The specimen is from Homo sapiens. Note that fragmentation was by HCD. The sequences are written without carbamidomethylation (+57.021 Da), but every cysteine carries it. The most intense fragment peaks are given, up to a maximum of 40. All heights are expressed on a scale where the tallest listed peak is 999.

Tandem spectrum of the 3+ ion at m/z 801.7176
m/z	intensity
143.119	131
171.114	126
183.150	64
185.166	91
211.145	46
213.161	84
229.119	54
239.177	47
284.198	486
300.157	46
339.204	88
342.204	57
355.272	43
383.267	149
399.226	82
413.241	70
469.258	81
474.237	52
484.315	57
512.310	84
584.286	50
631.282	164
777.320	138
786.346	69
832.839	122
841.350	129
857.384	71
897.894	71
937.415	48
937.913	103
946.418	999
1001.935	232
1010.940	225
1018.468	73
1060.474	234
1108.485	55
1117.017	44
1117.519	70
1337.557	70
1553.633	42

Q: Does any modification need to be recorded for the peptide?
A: No reportable modification.

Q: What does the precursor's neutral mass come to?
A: M = (m/z − 1.00728) × 3 = 2402.131 Da.

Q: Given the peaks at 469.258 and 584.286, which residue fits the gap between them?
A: The spacing comes out at 115.028. That corresponds to aspartate (D), residue mass 115.027.

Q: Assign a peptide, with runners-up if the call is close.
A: GIIVEPIQSEGGDNHASDDFFR 99%

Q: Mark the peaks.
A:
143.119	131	a2
171.114	126	b2
183.150	64	int(PI-CO)
185.166	91	int(IV-CO)
211.145	46	int(PI)
213.161	84	int(IV)
229.119	54	int(VE)
239.177	47	?
284.198	486	b3
300.157	46	?
339.204	88	int(PIQ)
342.204	57	int(IVE)
355.272	43	a4
383.267	149	b4
399.226	82	?
413.241	70	?
469.258	81	y3
474.237	52	?
484.315	57	a5
512.310	84	b5
584.286	50	y4
631.282	164	?
777.320	138	y14²⁺
786.346	69	y6
832.839	122	y15-NH3²⁺
841.350	129	y15²⁺
857.384	71	y7
897.894	71	y16²⁺
937.415	48	y17-H2O²⁺
937.913	103	y17-NH3²⁺
946.418	999	y17²⁺
1001.935	232	y18-H2O²⁺
1010.940	225	y18²⁺
1018.468	73	?
1060.474	234	y19²⁺
1108.485	55	y9
1117.017	44	y20²⁺
1117.519	70	y20²⁺ 13C
1337.557	70	y12
1553.633	42	y14

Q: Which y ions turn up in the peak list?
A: y3, y4, y6, y7, y9, y12, y14, y15, y16, y17, y18, y19 and y20.

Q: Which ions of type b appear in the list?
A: b2, b3, b4 and b5.

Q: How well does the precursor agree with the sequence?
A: Compared with the calculated m/z (801.7119), the error amounts to +7.1 ppm.